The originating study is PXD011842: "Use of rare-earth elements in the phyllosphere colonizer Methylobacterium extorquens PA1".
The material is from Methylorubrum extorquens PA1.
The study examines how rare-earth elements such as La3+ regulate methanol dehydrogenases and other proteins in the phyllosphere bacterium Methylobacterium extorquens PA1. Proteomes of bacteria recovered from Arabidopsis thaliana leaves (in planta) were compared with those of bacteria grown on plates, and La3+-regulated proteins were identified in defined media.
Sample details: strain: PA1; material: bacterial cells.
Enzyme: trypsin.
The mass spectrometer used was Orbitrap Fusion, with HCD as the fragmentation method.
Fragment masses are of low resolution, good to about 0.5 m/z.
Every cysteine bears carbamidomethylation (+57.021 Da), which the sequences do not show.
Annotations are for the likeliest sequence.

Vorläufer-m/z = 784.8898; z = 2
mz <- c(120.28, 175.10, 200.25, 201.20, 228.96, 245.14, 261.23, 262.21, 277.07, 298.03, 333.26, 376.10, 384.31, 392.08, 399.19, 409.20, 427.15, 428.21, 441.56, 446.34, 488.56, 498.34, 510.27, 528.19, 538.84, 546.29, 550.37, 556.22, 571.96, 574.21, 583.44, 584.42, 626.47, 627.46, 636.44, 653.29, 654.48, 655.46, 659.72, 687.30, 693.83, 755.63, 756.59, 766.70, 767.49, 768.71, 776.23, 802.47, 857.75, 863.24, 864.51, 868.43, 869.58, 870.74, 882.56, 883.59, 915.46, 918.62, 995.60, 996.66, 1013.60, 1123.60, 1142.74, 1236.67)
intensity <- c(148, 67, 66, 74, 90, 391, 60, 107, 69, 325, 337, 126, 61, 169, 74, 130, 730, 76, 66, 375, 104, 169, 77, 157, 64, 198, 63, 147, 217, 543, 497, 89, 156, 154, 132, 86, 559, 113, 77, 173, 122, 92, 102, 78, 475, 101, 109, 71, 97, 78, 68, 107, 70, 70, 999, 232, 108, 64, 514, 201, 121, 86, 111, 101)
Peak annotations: 175.10: y(1); 245.14: y(2)-NH3; 262.21: y(2); 298.03: b(3); 333.26: y(3); 384.31: y(7)++; 399.19: a(4); 409.20: b(4)-H2O; 427.15: b(4); 446.34: y(4); 498.34: y(9)++; 546.29: a(5); 556.22: b(5)-H2O; 571.96: y(10)++; 574.21: b(5); 583.44: y(5); 584.42: y(5) isotope; 636.44: y(11)++ or y(6)-H2O; 654.48: y(6); 655.46: y(6) isotope; 687.30: b(6); 693.83: y(12)++; 767.49: y(7); 776.23: prec-H2O++; 802.47: b(7); 864.51: y(8)-H2O; 882.56: y(8); 883.59: y(8) isotope; 915.46: b(8); 995.60: y(9); 996.66: y(9) isotope; 1123.60: b(10); 1142.74: y(10); 1236.67: b(11)
Candidate: (-17.03)-QADEFIDLAHLASR 99%
Modifications: cyclisation to pyroglutamate on the N-terminus
Precursor error: +1.3 ppm
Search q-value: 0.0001
Precursor neutral mass: 1567.765 Da
Order taken from the database: Q1-A2